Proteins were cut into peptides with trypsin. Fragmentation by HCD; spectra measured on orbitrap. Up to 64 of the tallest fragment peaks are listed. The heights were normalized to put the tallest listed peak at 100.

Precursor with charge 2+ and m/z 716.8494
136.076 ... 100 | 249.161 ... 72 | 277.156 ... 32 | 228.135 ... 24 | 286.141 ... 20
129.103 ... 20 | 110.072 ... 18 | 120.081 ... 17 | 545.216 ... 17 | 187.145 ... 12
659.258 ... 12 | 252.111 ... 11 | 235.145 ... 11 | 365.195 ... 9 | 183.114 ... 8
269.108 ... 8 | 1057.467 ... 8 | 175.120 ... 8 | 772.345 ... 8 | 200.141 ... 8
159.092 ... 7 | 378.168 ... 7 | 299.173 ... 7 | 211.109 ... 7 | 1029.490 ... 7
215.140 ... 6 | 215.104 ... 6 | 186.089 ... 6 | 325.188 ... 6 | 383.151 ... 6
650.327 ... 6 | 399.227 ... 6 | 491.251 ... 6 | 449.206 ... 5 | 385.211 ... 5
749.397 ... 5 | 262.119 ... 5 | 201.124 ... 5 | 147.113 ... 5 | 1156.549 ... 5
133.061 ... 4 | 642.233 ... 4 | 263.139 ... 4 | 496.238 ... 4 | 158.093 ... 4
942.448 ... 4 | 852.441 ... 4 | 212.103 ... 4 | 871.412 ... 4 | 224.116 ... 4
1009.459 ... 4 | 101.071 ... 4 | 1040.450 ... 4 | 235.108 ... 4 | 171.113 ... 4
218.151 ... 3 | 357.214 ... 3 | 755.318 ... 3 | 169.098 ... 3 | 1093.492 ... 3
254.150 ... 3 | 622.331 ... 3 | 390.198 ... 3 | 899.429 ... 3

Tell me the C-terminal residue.
Asparagine, written N.

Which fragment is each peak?
133.061 is y(1) +N, 545.216 is y(5), 659.258 is y(6) +N, 772.345 is y(7) +I, 871.412 is y(8) +V, 942.448 is y(9) +A, 1057.467 is y(10) +D, 1156.549 is y(11) +V, 277.156 is b(2) +IY, 491.251 is b(4) +VD, 642.233 is y(6)-NH3, 755.318 is y(7)-NH3, 1040.450 is y(10)-NH3, 249.161 is a(2), 171.113 is internal-AV, 200.141 is internal-IN-CO, 215.104 is internal-VD, 224.116 is internal-NH-CO, 228.135 is internal-IN, 235.145 is internal-YV-CO, 252.111 is internal-NH, 263.139 is internal-YV, 269.108 is internal-HM, 286.141 is internal-VDA, 365.195 is internal-INH, 378.168 is internal-YVD, 383.151 is internal-NHM, 385.211 is internal-VDAV, 399.227 is internal-DAVI, 449.206 is internal-YVDA, 496.238 is internal-INHM, 110.072 is H immonium, 136.076 is Y immonium

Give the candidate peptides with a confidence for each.
1. IYVDAVINHMSGN (near certain, 99%)

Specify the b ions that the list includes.
b2 and b4.

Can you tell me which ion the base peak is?
The peak at m/z 136.076 comes from Y immonium, that is, the immonium ion of tyrosine.